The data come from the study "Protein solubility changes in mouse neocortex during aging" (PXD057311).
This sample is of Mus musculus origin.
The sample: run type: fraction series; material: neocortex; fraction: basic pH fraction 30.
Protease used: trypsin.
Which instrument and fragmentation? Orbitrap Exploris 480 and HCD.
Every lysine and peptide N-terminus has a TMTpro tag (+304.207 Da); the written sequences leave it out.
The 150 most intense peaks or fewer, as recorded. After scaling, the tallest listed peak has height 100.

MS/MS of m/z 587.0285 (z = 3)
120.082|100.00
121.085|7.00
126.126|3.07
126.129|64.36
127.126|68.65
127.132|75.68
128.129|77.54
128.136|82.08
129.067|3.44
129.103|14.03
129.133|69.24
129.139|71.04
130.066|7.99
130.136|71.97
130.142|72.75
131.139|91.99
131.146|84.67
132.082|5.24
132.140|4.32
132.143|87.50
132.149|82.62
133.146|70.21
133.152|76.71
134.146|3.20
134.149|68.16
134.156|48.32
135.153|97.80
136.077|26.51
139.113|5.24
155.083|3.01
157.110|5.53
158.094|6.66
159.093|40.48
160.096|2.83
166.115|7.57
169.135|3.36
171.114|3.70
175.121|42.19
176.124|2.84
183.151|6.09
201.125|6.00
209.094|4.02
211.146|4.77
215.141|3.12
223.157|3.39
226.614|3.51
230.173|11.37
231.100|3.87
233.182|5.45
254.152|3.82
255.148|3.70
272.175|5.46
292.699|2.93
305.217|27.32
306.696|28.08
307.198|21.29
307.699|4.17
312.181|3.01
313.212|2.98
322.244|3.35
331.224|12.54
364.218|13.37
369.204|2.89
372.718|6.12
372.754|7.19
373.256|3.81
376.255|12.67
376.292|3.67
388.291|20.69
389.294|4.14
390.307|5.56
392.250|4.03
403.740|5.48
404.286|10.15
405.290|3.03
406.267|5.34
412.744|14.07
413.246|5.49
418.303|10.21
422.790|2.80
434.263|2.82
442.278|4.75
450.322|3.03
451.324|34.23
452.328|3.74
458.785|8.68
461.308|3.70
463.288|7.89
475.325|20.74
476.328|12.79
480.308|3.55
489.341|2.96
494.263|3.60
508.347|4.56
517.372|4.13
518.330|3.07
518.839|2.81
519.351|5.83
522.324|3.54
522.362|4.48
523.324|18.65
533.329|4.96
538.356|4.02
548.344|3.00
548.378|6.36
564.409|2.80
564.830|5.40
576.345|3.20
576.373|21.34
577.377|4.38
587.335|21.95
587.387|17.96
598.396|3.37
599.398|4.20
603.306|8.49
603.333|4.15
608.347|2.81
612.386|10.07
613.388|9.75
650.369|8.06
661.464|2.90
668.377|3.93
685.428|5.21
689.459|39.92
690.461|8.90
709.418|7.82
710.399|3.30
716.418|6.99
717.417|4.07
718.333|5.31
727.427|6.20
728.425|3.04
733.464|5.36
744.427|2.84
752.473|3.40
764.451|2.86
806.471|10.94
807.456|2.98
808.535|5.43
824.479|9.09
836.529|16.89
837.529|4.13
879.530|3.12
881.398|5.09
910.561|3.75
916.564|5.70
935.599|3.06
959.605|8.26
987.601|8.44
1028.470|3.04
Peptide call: TGLLFVPPAIDRR 0.99
Chemical formula: C75[13C]7H136N20[15N]2O20 | Calculated mass: 1758.0477 Da | Error: +9.1 ppm | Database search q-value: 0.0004 | Precursor neutral mass: 1758.064 Da | Order not shown by the fragments: P8-D11
Peak labels: F immonium 120.082 | F immonium isotope 121.085 | reporter 126.126 | reporter 126.129 | reporter 127.126 | reporter 127.132 | reporter 128.129 | reporter 128.136 | reporter 129.133 | reporter 129.139 | reporter 130.136 | reporter 130.142 | reporter 131.139 | reporter 131.146 | reporter 132.140 | reporter 132.143 | reporter 132.149 | reporter 133.146 | reporter 133.152 | reporter 134.146 | reporter 134.149 | reporter 134.156 | reporter 135.153 | y1-H2O 157.110 | y1-NH3 158.094 | y2^2 166.115 | y1 175.121 | y1 isotope 176.124 | whole tag 305.217 | y2-H2O 313.212 | y2 331.224 | y6^2 364.218 | y7-H2O^2 403.740 | b1 406.267 | y7^2 412.744 | y7^2 isotope 413.246 | b2 463.288 | int PPAID 494.263 | a3 548.378 | b3 576.373 | b3 isotope 577.377 | int PPAIDR 650.369 | a4 661.464 | b4 689.459 | b4 isotope 690.461 | y6-H2O 709.418 | y6-NH3 710.399 | y6 727.427 | y6 isotope 728.425 | y7-H2O 806.471 | y7-NH3 807.456 | a5 808.535 | y7 824.479 | b5 836.529 | b5 isotope 837.529 | b6 935.599